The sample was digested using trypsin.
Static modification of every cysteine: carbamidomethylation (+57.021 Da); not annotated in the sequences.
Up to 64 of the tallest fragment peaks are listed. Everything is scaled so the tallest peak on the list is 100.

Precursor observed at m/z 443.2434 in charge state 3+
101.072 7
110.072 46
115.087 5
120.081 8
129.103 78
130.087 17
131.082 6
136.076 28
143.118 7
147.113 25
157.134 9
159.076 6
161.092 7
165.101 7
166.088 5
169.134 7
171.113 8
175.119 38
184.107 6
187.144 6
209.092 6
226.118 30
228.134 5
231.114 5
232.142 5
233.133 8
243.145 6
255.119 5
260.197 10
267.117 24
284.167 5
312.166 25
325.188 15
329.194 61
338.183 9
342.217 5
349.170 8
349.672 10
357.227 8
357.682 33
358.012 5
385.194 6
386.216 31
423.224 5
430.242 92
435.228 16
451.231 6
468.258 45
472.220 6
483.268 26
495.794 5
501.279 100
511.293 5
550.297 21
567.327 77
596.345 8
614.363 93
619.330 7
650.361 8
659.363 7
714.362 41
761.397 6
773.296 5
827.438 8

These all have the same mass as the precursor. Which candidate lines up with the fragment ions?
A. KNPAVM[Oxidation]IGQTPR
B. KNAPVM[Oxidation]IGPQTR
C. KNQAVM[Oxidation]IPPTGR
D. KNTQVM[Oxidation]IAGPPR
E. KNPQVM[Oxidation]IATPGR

Option E: KNPQVM[Oxidation]IATPGR. Tally of matched b and y ions: 4 for A, 4 for B, 4 for C, 2 for D and 15 for E.

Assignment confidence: 0.99
Assignments:
101.072: Imm-Q
165.101: y3 2+
175.119: y1
226.118: b2-NH3
228.134: internal-QV
232.142: y2
243.145: b2
284.167: b5 2+
312.166: y3-NH3
325.188: internal-PQV
329.194: y3
349.170: b6-NH3 2+
357.682: b6 2+
430.242: y4
451.231: b4-NH3
468.258: b4
472.220: internal-PQVM[Oxidation]
483.268: y5-H2O
501.279: y5
550.297: b5-NH3
567.327: b5
614.363: y6
650.361: b6-CH4SO
714.362: b6
761.397: y7
827.438: b7